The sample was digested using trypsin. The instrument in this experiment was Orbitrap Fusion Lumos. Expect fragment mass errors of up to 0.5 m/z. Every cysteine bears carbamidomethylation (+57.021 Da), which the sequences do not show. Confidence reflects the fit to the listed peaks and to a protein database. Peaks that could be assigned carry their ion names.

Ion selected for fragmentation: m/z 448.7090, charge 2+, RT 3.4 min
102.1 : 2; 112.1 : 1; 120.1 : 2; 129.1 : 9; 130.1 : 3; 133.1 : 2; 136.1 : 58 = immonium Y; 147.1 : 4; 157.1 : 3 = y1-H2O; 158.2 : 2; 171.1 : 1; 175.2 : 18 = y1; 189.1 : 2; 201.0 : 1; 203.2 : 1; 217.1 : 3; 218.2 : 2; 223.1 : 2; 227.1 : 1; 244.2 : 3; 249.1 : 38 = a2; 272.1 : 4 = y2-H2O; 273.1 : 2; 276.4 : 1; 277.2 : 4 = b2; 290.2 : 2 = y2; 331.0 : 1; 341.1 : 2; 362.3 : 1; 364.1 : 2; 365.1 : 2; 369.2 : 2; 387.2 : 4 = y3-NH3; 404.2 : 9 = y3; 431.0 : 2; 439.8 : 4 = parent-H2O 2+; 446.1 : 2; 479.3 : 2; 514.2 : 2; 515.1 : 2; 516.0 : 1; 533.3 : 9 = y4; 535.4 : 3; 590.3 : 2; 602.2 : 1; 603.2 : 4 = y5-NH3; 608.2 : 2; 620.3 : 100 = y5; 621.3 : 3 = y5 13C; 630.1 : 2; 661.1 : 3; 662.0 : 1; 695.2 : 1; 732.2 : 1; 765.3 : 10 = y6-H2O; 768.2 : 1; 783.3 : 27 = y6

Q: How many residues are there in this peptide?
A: Number of residues: 7.

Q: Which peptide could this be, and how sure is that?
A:
  LYSENDR: confident